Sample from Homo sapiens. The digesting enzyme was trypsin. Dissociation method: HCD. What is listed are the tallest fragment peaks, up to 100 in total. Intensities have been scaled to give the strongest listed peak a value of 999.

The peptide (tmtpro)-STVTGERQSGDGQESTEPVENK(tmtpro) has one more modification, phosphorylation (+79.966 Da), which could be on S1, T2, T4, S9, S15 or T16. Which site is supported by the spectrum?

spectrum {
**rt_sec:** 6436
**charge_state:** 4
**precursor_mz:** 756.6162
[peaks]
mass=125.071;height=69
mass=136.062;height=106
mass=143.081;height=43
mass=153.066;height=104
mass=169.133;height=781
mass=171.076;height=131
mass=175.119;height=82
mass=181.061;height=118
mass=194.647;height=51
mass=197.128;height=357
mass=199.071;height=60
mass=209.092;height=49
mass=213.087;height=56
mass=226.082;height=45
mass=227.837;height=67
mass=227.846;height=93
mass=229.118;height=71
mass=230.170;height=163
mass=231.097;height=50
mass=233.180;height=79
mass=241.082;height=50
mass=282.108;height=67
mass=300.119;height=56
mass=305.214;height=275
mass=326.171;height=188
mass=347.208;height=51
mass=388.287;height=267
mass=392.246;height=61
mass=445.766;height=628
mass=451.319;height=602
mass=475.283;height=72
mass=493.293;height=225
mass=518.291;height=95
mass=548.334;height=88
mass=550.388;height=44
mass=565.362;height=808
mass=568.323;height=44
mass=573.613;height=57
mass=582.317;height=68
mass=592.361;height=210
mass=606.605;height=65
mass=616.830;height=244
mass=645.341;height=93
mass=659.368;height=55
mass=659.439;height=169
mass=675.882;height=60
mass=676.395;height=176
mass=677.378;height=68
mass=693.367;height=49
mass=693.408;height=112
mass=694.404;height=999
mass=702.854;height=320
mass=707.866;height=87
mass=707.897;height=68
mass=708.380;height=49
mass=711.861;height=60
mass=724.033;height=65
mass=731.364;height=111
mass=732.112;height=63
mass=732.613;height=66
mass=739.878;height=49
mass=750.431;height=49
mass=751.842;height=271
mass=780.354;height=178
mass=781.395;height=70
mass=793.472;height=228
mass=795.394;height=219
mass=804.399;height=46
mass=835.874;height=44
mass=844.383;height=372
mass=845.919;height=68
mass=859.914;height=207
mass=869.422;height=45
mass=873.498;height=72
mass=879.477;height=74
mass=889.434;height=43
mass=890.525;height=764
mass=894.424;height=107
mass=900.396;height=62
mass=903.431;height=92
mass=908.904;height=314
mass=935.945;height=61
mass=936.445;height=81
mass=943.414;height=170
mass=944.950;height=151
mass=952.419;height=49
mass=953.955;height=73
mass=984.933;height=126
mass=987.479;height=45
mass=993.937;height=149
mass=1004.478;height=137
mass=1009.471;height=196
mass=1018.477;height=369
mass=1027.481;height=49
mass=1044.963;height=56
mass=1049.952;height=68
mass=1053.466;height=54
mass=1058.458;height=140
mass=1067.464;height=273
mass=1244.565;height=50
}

Evidence: b7^2+ at 518.291, b4 at 693.408 and b6 at 879.477. Fits S9. Does not fit T4. The assignment to S9 agrees with b11^2+ at 751.842, b12^2+ at 780.354 and b14^2+ at 908.904, while the assignment to S15 does not. The ion evidence from b2 at 493.293, b3 at 592.361 and b4 at 693.408 matches a modified S9 and not a modification on T2. The site is S9, that is, (tmtpro)-STVTGERQS(ph)GDGQESTEPVENK(tmtpro).

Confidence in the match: high, 99%
Identified fragments: 169.133 -> int(PV-CO), 197.128 -> int(PV), 213.087 -> int(TE-H2O), 229.118 -> int(VE), 231.097 -> int(TE), 305.214 -> tag ion, 326.171 -> int(EPV), 392.246 -> b1, 445.766 -> y5^2+, 451.319 -> y1, 475.283 -> b2-H2O, 493.293 -> b2, 518.291 -> b7^2+, 548.334 -> y2-NH3, 565.362 -> y2, 582.317 -> b8^2+, 592.361 -> b3, 616.830 -> b9-H3PO4^2+, 645.341 -> b10-H3PO4^2+, 676.395 -> y3-H2O, 677.378 -> y3-NH3, 693.408 -> b4, 694.404 -> y3, 702.854 -> b11-H3PO4^2+, 731.364 -> b12-H3PO4^2+, 750.431 -> b5, 751.842 -> b11^2+, 780.354 -> b12^2+, 793.472 -> y4, 795.394 -> b13-H3PO4^2+, 835.874 -> b13-NH3^2+, 844.383 -> b13^2+, 859.914 -> b14-H3PO4^2+, 873.498 -> y5-NH3, 879.477 -> b6, 890.525 -> y5, 900.396 -> b14-NH3^2+, 903.431 -> b15-H3PO4^2+, 908.904 -> b14^2+, 943.414 -> b15-H2O^2+, 952.419 -> b15^2+, 953.955 -> b16-H3PO4^2+, 993.937 -> b16-H2O^2+, 1018.477 -> b17-H3PO4^2+, 1058.458 -> b17-H2O^2+, 1067.464 -> b17^2+